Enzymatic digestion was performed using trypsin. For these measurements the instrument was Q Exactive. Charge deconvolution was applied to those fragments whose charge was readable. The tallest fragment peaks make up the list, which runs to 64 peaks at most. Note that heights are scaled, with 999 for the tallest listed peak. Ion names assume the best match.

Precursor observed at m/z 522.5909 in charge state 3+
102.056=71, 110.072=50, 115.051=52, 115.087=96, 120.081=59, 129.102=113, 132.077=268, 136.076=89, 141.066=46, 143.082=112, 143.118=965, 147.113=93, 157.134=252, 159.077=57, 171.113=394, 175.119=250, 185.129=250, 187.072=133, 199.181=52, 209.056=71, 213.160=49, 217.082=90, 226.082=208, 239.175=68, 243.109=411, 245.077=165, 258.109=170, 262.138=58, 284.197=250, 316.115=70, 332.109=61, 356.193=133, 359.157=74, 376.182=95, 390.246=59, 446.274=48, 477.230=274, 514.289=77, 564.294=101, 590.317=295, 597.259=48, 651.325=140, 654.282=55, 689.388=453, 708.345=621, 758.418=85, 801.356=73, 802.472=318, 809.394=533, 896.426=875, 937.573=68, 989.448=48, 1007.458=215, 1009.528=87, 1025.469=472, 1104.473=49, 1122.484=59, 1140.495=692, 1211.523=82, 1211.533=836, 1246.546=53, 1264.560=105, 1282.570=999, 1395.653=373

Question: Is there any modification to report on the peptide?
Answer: Yes, it is modified: propionamide on C12.

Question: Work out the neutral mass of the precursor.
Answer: 1564.751 Da, obtained as 3 × (m/z − 1.00728).

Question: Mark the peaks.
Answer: 175.12: y1 +R, 390.25: y3 +SK, 564.29: y4 +C(+71.04), 651.33: y5 +S, 708.35: y6 +G, 809.39: y7 +T, 896.43: y8 +S, 1025.47: y9 +E, 1140.50: y10 +D, 1211.53: y11 +A, 1282.57: y12 +A, 1395.65: y13 +L, 171.11: b2 +GL, 284.20: b3 +L, 1007.46: y9-H2O, 1122.48: y10-H2O, 597.26: y11-H2O^2, 1264.56: y12-H2O, 143.12: a2, 115.09: AA-CO internal, 141.07: TG-H2O internal, 143.08: AA internal, 157.13: LA-CO internal, 159.08: TG internal, 185.13: LA internal, 187.07: AD internal, 217.08: ES internal, 245.08: DE internal, 258.11: AAD internal, 316.12: ADE internal, 332.11: DES internal, 102.06: imm E

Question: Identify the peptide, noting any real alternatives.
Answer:
1. GLLAADESTGSC(+71.04)SKR (highly likely, 90%)

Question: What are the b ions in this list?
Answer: b2 and b3.

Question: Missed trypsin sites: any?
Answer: 1, located after K14.